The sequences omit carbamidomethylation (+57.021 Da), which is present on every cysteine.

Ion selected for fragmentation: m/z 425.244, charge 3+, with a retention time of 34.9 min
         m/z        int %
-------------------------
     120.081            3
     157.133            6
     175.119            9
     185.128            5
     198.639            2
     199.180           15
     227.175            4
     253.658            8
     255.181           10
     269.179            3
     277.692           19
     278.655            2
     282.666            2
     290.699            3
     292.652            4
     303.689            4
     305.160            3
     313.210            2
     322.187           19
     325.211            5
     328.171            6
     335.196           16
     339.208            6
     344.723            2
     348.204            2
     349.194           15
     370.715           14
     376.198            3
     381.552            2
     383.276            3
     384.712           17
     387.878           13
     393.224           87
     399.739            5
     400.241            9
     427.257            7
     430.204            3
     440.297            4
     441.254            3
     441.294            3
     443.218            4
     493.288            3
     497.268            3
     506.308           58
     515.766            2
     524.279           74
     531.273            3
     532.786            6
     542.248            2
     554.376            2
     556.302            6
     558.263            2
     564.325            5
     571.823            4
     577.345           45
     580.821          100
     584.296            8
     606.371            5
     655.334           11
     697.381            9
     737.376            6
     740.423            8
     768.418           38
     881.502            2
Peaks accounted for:
y1	175.119
y2	322.187
y3	393.224
y4	506.308
y4++	253.658
y5	577.345
y6	737.376
y9++	524.279
y10++	580.821
b2	227.175
b3	383.276
b4	440.297
b5++	269.179
b6	697.381
b6++	349.194
b7	768.418
b7++	384.712
b8	881.502
b8++	441.254
y2-NH3	305.160
y3-NH3	376.198
y9-NH3++	515.766
a2	199.180
a7	740.423
int(AL-CO)	157.133
int(AL)	185.128
imm F	120.081
Potential peptides:
  LLRGPCALAFR (prob. 99%)
Modified residues: only the fixed ones
Bonds covered: 10 of 10

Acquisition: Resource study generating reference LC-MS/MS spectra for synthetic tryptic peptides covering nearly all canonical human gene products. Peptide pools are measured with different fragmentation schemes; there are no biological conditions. Sample details: run type: standard. Fragmentation technique: HCD. These are synthetic peptides, not a digest.